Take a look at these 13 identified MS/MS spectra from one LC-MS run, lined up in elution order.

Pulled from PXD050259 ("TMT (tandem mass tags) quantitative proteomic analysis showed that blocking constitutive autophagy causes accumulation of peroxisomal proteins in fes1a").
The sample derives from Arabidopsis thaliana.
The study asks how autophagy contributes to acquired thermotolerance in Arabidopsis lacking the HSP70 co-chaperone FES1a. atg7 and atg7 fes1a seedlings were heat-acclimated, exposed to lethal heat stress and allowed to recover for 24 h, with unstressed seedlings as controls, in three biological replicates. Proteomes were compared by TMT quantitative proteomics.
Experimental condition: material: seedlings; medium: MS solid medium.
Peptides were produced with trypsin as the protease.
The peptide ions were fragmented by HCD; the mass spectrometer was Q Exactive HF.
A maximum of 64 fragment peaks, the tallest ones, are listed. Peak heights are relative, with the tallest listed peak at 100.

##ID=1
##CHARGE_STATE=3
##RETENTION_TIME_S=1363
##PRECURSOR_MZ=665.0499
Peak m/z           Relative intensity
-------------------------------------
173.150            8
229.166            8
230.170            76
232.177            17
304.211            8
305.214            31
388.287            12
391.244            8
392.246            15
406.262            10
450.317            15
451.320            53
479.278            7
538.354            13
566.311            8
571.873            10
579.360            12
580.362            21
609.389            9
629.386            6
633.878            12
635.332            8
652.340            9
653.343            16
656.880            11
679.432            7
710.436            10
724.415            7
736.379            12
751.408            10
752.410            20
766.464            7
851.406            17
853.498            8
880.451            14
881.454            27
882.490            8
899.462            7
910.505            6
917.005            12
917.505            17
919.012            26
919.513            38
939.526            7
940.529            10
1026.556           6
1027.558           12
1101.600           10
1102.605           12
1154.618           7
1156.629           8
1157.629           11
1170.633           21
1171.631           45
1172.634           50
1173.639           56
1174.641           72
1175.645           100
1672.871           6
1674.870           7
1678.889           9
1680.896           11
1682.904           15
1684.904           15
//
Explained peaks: 305.214: whole tag | 406.262: b1 | 451.320: y1 | 538.354: y2 | 571.873: y5++ | 609.389: y3 | 629.386: y6++ | 710.436: y4 | 736.379: b4 | 851.406: b5
Interpretation: (+304.21)-TSQDDK(+304.21)TASK(+304.21) (0.90)
Elemental formula: C66[13C]21H148N16[15N]6O29 | Error: -1.5 ppm

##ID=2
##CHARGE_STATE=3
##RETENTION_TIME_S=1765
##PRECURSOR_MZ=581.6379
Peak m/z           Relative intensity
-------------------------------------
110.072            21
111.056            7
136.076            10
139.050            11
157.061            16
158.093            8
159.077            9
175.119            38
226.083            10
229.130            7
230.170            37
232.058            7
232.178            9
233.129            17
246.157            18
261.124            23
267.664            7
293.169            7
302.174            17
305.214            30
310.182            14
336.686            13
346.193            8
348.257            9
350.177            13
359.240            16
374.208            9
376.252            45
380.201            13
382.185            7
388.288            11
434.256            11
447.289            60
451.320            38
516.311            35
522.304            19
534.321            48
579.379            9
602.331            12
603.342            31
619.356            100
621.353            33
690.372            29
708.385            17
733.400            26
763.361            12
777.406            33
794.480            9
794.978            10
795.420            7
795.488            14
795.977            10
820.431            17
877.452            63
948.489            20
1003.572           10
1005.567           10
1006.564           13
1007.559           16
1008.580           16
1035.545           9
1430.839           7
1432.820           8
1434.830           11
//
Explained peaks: 136.076: immonium Y | 158.093: y1-NH3 | 159.077: internal AS | 175.119: y1 | 229.130: y2-NH3 | 233.129: internal PY-CO | 246.157: y2 | 261.124: internal PY | 305.214: whole tag | 310.182: y5++ | 348.257: a1 | 359.240: y3 | 374.208: internal PYI | 376.252: b1 | 447.289: b2 | 516.311: b3-H2O | 522.304: y4 | 534.321: b3 | 602.331: y5-NH3 | 603.342: b4-H2O | 619.356: y5 | 621.353: b4 | 690.372: b5-H2O | 708.385: b5 | 733.400: y6 | 777.406: b6-H2O | 795.420: b6 | 820.431: y7 | 877.452: y8 | 948.489: y9
Interpretation: (+304.21)-AASSSSAGSNPYIAR (0.99)
Elemental formula: C67[13C]7H120N20[15N]2O26 | Error: -0.1 ppm

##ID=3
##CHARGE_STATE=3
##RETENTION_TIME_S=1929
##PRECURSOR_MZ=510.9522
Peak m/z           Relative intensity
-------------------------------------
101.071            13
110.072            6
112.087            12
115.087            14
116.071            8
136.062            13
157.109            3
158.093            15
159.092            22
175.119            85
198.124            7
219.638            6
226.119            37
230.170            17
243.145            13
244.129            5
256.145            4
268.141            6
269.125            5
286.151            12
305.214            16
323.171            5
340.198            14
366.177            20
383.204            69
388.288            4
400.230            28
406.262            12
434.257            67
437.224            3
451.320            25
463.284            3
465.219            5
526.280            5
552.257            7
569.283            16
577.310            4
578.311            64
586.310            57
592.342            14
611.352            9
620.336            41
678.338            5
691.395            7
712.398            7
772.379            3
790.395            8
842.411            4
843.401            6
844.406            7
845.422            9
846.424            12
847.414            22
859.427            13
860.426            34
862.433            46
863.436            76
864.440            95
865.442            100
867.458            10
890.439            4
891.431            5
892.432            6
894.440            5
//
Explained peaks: 101.071: immonium Q | 305.214: whole tag | 406.262: b1 | 451.320: y1 | 463.284: b2 | 526.280: y6-NH3++ | 578.311: b3 | 611.352: y2 | 691.395: b4 | 712.398: y3
Interpretation: (+304.21)-TGDIQTC(+57.02)K(+304.21) (0.90)
Elemental formula: C52[13C]14H113N13[15N]4O21S | Error: -1.4 ppm

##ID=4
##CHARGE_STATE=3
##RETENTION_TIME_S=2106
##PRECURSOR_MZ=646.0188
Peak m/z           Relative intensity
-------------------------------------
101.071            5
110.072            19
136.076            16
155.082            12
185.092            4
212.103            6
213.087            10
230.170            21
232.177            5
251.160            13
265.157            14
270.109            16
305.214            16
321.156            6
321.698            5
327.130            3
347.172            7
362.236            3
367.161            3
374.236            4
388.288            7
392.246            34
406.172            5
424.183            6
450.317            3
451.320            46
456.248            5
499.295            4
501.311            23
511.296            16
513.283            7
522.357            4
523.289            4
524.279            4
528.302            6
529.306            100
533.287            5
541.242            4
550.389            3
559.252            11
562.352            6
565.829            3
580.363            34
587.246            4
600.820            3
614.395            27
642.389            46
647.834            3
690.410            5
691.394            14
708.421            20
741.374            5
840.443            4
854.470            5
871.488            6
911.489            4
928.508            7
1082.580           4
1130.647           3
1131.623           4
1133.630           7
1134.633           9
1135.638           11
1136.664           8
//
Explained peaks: 101.071: immonium Q | 110.072: immonium H | 136.076: immonium Y | 155.082: internal GP | 185.092: internal PD-CO | 212.103: internal GPG | 213.087: internal PD | 265.157: b2++ | 270.109: internal PDG | 305.214: whole tag | 321.698: b3++ | 327.130: internal DGPG | 367.161: internal PDGP | 392.246: b1 | 424.183: internal PDGPG | 451.320: y1 | 456.248: b6++ | 501.311: a2 | 511.296: b2-H2O | 513.283: y6++ | 524.279: b8-H2O++ | 529.306: b2 | 533.287: b8++ | 562.352: y2-H2O | 580.363: y2 | 587.246: internal PDGPGY | 614.395: a3 | 642.389: b3 | 647.834: y9++ | 690.410: y3-H2O | 691.394: y3-NH3 | 708.421: y3 | 854.470: b5 | 871.488: y4 | 911.489: b6 | 928.508: y5 | 1082.580: y7
Interpretation: (+304.21)-SHIPDGPGYQEK(+304.21) (0.99)
Elemental formula: C74[13C]14H136N18[15N]4O26 | Error: -0.1 ppm

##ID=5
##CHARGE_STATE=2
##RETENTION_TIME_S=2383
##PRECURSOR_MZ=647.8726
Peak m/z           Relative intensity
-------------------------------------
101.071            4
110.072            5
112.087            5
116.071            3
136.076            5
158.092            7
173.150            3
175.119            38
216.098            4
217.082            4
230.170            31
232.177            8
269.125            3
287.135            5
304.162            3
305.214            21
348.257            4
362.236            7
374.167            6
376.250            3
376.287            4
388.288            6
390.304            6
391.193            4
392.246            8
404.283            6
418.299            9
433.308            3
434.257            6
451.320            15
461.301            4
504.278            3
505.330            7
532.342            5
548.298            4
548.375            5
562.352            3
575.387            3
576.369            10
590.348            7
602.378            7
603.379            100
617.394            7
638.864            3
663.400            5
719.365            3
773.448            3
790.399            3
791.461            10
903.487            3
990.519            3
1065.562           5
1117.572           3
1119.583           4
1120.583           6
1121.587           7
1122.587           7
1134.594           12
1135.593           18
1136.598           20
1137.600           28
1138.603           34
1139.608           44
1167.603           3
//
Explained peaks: 101.071: immonium Q | 112.087: immonium R-NH3 | 158.092: y1-NH3 | 175.119: y1 | 287.135: y2-NH3 | 304.162: y2 | 305.214: whole tag | 374.167: y3-NH3 | 391.193: y3 | 392.246: b1 | 504.278: y4 | 505.330: b2 | 548.375: a3 | 576.369: b3 | 638.864: parent-H2O++ | 663.400: b4 | 719.365: y6 | 773.448: b5-H2O | 790.399: y7 | 791.461: b5 | 903.487: y8
Interpretation: (+304.21)-SLASQISER (0.90)
Elemental formula: C48[13C]7H96N14[15N]2O19 | Error: +7.2 ppm

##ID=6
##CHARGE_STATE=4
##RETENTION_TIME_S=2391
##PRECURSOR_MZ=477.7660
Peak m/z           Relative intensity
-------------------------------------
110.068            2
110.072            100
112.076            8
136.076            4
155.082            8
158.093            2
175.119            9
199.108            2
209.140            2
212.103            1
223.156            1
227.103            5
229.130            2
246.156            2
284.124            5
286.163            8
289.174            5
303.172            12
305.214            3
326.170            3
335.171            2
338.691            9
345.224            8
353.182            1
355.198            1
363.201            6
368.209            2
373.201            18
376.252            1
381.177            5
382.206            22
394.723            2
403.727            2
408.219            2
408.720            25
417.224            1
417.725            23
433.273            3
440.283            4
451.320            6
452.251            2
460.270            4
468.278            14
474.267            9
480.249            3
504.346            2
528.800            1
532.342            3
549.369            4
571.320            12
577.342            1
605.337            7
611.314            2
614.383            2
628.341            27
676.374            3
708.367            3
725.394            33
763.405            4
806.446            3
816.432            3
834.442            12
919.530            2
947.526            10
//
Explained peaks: 110.072: immonium H | 136.076: immonium Y | 155.082: internal PG | 158.093: y1-NH3 | 175.119: y1 | 199.108: internal PE-CO | 227.103: internal PE | 229.130: y2-NH3 | 246.156: y2 | 284.124: internal GPE | 286.163: y5++ | 303.172: b2++ | 305.214: whole tag | 326.170: internal PEV | 338.691: b3++ | 345.224: y3 | 363.201: y7++ | 373.201: b4-H2O++ | 381.177: internal PGPE | 382.206: b4++ | 403.727: y8-H2O++ | 408.720: b5-H2O++ | 417.725: b5++ | 440.283: a1 | 468.278: b1 | 474.267: y4 | 480.249: internal PGPEV | 528.800: y10-H2O++ | 571.320: y5 | 577.342: a2 | 605.337: b2 | 611.314: y6-NH3 | 628.341: y6 | 676.374: b3 | 708.367: y7-NH3 | 725.394: y7 | 763.405: b4 | 806.446: y8-H2O | 816.432: b5-H2O | 834.442: b5 | 919.530: a6 | 947.526: b6
Interpretation: (+304.21)-YHASAIHVPGPEVAR (0.99)
Elemental formula: C80[13C]7H135N23[15N]2O23 | Error: +0.6 ppm

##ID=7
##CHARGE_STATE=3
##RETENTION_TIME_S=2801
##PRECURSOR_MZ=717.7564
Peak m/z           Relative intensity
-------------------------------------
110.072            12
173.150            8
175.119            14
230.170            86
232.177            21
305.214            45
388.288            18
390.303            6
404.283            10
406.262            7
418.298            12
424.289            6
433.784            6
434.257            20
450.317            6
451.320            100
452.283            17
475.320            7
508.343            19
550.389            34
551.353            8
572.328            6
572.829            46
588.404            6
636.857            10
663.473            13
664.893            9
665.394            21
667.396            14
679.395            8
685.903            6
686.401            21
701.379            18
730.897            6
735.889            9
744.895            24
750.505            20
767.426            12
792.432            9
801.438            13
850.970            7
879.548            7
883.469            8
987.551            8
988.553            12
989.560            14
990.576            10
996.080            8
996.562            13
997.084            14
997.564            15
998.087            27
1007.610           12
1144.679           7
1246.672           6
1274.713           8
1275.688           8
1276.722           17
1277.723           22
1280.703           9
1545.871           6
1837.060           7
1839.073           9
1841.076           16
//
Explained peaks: 305.214: whole tag | 406.262: a1 | 433.784: b2++ | 434.257: b1 | 451.320: y1 | 550.389: y2 | 572.829: b4++ | 636.857: b5++ | 663.473: y3 | 701.379: b6++ | 735.889: b7-H2O++ | 744.895: b7++ | 750.505: y4 | 792.432: b8-H2O++ | 801.438: b8++ | 850.970: b9++ | 879.548: y5 | 990.576: y6-NH3 | 1007.610: y6
Interpretation: (+304.21)-EK(+304.21)YDQESLVK(+304.21) (0.99)
Elemental formula: C78[13C]21H162N16[15N]6O29 | Error: +3.2 ppm

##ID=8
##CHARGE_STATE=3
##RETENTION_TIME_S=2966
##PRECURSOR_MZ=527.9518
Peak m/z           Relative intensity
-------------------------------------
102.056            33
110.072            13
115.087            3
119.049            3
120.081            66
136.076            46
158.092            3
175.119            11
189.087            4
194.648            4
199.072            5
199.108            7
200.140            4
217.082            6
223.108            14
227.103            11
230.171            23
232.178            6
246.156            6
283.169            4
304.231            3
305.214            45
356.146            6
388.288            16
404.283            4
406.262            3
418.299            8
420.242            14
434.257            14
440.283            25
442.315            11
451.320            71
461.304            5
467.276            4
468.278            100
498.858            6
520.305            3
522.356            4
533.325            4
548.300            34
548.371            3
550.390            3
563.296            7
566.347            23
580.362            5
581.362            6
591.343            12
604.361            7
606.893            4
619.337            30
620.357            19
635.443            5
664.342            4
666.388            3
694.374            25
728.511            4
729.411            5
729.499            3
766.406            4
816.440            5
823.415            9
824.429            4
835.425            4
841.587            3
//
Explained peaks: 102.056: immonium E | 120.081: immonium F | 136.076: immonium Y | 305.214: whole tag | 406.262: a1 | 434.257: b1 | 451.320: y1 | 520.305: a2 | 548.300: b2 | 566.347: y2 | 591.343: a3 | 619.337: b3 | 729.411: y3 | 766.406: b4 | 816.440: y4 | 835.425: b5-H2O
Interpretation: (+304.21)-ENAFSYDK(+304.21) (0.99)
Elemental formula: C59[13C]14H110N12[15N]4O22 | Error: +0.3 ppm

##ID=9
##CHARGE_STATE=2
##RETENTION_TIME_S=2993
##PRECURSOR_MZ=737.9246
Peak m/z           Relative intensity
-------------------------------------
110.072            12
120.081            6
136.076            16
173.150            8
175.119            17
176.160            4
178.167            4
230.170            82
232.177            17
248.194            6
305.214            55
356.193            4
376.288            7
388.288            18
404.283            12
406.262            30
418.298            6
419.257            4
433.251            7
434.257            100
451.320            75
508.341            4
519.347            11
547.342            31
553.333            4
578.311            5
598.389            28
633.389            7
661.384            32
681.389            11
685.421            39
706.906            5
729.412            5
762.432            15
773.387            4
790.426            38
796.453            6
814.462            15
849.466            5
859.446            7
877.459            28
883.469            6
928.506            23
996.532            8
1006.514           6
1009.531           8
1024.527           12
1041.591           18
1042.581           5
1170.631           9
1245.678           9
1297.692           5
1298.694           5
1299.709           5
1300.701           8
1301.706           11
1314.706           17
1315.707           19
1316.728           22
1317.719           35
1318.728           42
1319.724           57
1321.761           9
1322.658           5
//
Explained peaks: 120.081: immonium F | 305.214: whole tag | 406.262: a1 | 434.257: b1 | 451.320: y1 | 519.347: a2 | 547.342: b2 | 598.389: y2 | 633.389: a3 | 661.384: b3 | 685.421: y3 | 729.412: parent-NH3++ | 762.432: a4 | 790.426: b4 | 796.453: y4-H2O | 814.462: y4 | 849.466: a5 | 859.446: b5-H2O | 877.459: b5 | 928.506: y5 | 996.532: a6 | 1006.514: b6-H2O | 1024.527: b6 | 1041.591: y6
Interpretation: (+304.21)-EINESFK(+304.21) (0.95) or (+304.21)-ELNESFK(+304.21) (0.05)
Elemental formula: C54[13C]14H109N11[15N]4O20 | Error: +1.5 ppm

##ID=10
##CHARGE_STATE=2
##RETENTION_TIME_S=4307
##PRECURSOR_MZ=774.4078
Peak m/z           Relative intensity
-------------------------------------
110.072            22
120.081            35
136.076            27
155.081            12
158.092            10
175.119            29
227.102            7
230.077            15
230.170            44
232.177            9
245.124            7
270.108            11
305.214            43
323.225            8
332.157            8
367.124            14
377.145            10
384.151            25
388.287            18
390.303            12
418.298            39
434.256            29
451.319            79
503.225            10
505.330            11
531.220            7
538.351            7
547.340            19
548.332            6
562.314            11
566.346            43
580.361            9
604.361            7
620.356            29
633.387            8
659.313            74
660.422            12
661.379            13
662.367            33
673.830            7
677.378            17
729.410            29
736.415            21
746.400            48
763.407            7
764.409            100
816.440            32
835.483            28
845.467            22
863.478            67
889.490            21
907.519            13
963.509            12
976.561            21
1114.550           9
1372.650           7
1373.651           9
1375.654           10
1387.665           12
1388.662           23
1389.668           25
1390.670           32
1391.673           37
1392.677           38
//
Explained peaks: 120.081: immonium F | 136.076: immonium Y | 158.092: y1-NH3 | 175.119: y1 | 245.124: y2-NH3 | 305.214: whole tag | 332.157: y3-NH3 | 434.256: b1 | 547.340: b2 | 659.313: y5 | 660.422: b3 | 889.490: b5 | 1114.550: y9
Interpretation: (+304.21)-ELINDFYSSR (0.99)
Elemental formula: C63[13C]7H107N15[15N]2O22 | Error: +3.8 ppm | Species: Arabidopsis thaliana

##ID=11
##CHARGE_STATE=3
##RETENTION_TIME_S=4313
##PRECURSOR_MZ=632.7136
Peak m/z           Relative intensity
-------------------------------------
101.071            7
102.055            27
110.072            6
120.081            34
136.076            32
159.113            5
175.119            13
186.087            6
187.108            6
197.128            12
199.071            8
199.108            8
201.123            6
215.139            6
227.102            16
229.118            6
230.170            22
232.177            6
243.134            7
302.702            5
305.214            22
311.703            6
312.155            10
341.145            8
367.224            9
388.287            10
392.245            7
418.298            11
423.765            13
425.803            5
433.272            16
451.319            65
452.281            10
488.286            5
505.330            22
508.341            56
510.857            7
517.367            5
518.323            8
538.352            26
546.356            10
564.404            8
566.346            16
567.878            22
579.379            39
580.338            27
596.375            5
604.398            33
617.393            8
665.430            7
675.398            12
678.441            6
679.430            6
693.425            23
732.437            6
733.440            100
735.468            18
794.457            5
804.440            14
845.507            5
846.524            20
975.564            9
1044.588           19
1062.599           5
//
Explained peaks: 102.055: immonium E | 159.113: internal SV-CO | 187.108: internal SV | 201.123: internal VE-CO | 215.139: internal EI-CO | 229.118: internal VE | 243.134: internal EI | 305.214: whole tag | 392.245: b1 | 451.319: y1 | 452.281: y7-H2O++ | 505.330: b2 | 508.341: y2 | 579.379: y3 | 604.398: b3 | 678.441: y4 | 733.440: b4 | 735.468: y5 | 846.524: b5 | 975.564: b6 | 1044.588: b7-H2O | 1062.599: b7
Interpretation: (+304.21)-SIVEIESVGVAGK(+304.21) (0.99)
Elemental formula: C72[13C]14H148N16[15N]4O26 | Error: -1.8 ppm

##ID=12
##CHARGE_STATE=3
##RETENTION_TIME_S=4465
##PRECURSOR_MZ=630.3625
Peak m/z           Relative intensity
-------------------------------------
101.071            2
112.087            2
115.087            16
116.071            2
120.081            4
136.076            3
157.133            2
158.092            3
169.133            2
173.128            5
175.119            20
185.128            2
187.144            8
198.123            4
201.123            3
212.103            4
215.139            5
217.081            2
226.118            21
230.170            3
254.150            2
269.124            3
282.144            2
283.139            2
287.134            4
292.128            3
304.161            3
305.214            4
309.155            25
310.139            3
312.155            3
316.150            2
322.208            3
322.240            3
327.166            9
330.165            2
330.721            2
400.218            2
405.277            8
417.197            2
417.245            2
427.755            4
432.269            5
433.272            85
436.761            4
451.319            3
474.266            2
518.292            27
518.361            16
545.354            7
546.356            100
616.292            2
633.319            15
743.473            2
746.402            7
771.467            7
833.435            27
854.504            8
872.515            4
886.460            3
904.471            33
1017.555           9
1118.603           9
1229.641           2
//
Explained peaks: 101.071: immonium Q | 112.087: immonium R-NH3 | 157.133: internal LA-CO | 158.092: y1-NH3 | 173.128: internal SI-CO | 175.119: y1 | 185.128: internal LA | 187.144: internal TL-CO | 198.123: internal PQ-CO | 201.123: internal SI | 215.139: internal TL | 217.081: internal DT | 226.118: internal PQ | 287.134: y2-NH3 | 304.161: y2 | 305.214: whole tag | 309.155: internal PQT-H2O | 312.155: internal IDT-H2O | 316.150: internal SID | 327.166: internal PQT | 330.165: internal IDT | 400.218: y3-NH3 | 405.277: a1 | 417.197: internal SIDT | 417.245: y3 | 433.272: b1 | 518.292: y4 | 518.361: a2 | 546.356: b2 | 616.292: y5-NH3 | 633.319: y5 | 743.473: a4 | 746.402: y6 | 771.467: b4 | 833.435: y7 | 854.504: b5-H2O | 872.515: b5 | 886.460: y8-H2O | 904.471: y8 | 1017.555: y9 | 1118.603: y10 | 1229.641: y11-NH3
Interpretation: (+304.21)-QIPQTLASIDTLER (0.99)
Elemental formula: C76[13C]7H142N20[15N]2O27 | Error: +3.5 ppm

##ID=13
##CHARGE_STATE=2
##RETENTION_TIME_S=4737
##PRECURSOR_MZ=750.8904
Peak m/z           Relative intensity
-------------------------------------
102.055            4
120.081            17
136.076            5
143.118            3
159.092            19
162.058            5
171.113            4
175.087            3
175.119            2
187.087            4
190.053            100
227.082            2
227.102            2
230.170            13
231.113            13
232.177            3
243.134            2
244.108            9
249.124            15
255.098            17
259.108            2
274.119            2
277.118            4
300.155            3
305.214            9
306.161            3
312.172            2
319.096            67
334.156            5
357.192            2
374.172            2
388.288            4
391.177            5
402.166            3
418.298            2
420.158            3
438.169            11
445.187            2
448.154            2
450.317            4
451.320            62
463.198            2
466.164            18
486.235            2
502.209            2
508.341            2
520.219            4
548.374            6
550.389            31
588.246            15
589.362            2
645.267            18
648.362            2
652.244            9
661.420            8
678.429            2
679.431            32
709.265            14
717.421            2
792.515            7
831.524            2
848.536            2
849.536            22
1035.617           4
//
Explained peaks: 102.055: immonium E | 120.081: immonium F | 143.118: internal GI-CO | 159.092: immonium W | 162.058: a1 | 171.113: internal GI | 190.053: b1 | 243.134: internal IE | 244.108: internal WG | 249.124: internal EF-CO | 255.098: b2-CH4SO | 259.108: internal EF-H2O | 277.118: internal EF | 300.155: internal GIE | 305.214: whole tag | 306.161: internal FW-CO | 319.096: b2 | 334.156: internal FW | 357.192: internal WGI | 391.177: internal FWG | 402.166: b3-CH4SO | 438.169: a3 | 445.187: internal EFW-H2O | 448.154: b3-H2O | 451.320: y1 | 463.198: internal EFW | 466.164: b3 | 486.235: internal WGIE | 520.219: internal EFWG | 550.389: y2 | 588.246: b4-CH4SO | 645.267: b5-CH4SO | 652.244: b4 | 661.420: y3-H2O | 679.431: y3 | 709.265: b5 | 792.515: y4 | 831.524: y5-H2O | 849.536: y5 | 1035.617: y6
Interpretation: (+42.01)-M(+15.99)EFWGIEVK(+304.21) (0.99)
Elemental formula: C64[13C]7H106N12[15N]2O19S | Error: +0.5 ppm